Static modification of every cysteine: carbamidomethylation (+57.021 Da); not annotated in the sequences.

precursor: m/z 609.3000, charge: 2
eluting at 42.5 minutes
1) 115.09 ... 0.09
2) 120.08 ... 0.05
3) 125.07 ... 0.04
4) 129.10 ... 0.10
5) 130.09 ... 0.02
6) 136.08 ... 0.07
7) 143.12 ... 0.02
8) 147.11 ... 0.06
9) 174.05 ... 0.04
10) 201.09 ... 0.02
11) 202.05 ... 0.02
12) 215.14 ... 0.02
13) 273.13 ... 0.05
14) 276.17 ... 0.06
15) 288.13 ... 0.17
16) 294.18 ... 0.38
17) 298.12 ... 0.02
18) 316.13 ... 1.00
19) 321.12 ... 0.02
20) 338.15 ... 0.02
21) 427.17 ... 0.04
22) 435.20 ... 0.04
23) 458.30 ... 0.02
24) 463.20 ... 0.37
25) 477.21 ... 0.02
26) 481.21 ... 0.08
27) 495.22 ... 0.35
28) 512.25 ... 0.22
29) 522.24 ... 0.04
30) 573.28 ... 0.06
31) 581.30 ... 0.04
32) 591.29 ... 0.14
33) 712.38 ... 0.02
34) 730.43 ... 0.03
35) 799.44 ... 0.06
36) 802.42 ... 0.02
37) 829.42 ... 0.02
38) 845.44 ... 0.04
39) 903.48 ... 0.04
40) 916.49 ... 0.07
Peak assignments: 730.43 y6, 845.44 y7, 916.49 y8
Proposed peptide: N(deam)WADVQSQLR
Confidence: good, 90%
PTMs: deamidation on N1
Precursor mass error: +1.5 ppm
Source protein: Protein transport protein Sec23B (SEC23B, Q15437)
Position in protein: 504-513
Species: Homo sapiens
Observed mass: 1216.585 Da

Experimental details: Origin (species): Homo sapiens. The peptides result from digestion with trypsin. The experiment used HCD for fragmentation.